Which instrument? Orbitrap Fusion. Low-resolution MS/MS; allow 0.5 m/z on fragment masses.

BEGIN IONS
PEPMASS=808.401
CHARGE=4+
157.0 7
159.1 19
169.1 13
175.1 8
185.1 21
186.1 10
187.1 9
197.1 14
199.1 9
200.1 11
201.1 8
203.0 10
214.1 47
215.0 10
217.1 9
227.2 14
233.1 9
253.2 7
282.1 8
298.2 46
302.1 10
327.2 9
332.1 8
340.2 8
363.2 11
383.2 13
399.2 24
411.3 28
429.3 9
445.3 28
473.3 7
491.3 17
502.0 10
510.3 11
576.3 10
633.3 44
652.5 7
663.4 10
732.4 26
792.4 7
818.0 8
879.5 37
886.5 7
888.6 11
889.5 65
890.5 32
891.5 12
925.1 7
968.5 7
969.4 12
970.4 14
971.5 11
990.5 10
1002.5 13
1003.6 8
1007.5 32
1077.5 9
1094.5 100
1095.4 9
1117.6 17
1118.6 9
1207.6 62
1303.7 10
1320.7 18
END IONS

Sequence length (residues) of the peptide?
The peptide is 26 residues long.

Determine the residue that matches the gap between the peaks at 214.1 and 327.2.
A difference of 113.1 is observed; it matches leucine or isoleucine (L/I), residue mass 113.1.

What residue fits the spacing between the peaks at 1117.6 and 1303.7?
Gap of 186.1 observed, consistent with residue mass 186.1 for tryptophan (W).

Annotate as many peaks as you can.
889.5 -> y7; 214.1 -> b2; 890.5 -> y7 M+1; 445.3 -> y7^2+; 399.2 -> y3; 159.1 -> imm. W; 1117.6 -> y9; 197.1 -> b2-NH3; 1002.5 -> y8; 510.3 -> y4-NH3; 200.1 -> y3^2+; 663.4 -> y5; 1303.7 -> y10; 502.0 -> y8^2+; 302.1 -> y2; 990.5 -> y16^2+; 327.2 -> b3; 1118.6 -> y9 M+1; 1003.6 -> y8 M+1; 818.0 -> y13^2+; 332.1 -> y5^2+; 886.5 -> y21^3+; 652.5 -> y10^2+; 925.1 -> y15^2+; 792.4 -> y6

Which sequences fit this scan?
VNLFTDFDK[Label:13C(6)15N(2)]YMTISDEWDIPEK[Label:13C(6)15N(2)]QPFK[Label:13C(6)15N(2)]
Match probability: 99%